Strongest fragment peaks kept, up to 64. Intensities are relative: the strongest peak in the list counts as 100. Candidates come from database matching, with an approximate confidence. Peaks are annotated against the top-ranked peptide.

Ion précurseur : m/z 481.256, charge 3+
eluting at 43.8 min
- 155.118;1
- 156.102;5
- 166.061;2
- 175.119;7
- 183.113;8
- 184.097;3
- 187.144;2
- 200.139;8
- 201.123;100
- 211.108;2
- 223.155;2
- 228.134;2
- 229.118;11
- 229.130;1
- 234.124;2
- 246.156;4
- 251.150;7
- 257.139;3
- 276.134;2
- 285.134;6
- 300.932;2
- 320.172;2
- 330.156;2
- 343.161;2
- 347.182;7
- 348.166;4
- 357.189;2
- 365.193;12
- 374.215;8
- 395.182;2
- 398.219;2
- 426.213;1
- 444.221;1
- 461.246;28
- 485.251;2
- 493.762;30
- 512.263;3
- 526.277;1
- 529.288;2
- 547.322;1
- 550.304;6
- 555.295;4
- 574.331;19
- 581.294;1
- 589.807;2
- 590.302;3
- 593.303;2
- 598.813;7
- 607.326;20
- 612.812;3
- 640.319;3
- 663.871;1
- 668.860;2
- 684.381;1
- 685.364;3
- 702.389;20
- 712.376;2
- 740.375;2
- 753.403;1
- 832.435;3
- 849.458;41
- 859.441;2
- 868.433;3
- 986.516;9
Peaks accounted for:
y(1) 175.119
y(2) 246.156
y(3) 374.215
y(4) 461.246
y(5) 574.331
y(6) 702.389
y(7) 849.458
y(8) 986.516
y(8)++ 493.762
y(9)++ 550.304
y(10)++ 607.326
y(11)++ 663.871
b(2) 229.118
b(3) 343.161
b(5) 593.303
b(6) 740.375
b(7) 868.433
y(2)-NH3 229.130
y(3)-NH3 357.189
y(4)-NH3 444.221
y(6)-H2O 684.381
y(6)-NH3 685.364
y(7)-NH3 832.435
y(8)-NH3++ 485.251
b(2)-H2O 211.108
b(10)-H2O++ 589.807
a(2) 201.123
a(6) 712.376
internal LN-CO 200.139
internal LH-CO 223.155
internal LN 228.134
internal LH 251.150
internal HF-CO 257.139
internal FQ 276.134
internal HF 285.134
internal NLH 365.193
internal LHF 398.219
internal NLHF 512.263
internal LHFQ 526.277
ID: DLNLHFQLSQAR
Assignment confidence: 99%
Modified residues: none | Monoisotopic mass: 1440.7474 Da | Matched intensity: 84% | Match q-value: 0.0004 | Order not fixed by the main ion series: none

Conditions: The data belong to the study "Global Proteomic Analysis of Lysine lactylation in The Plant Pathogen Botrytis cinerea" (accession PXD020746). Proteins were subjected to digestion with trypsin. Fragment spectra were generated by HCD and measured on Q Exactive HF.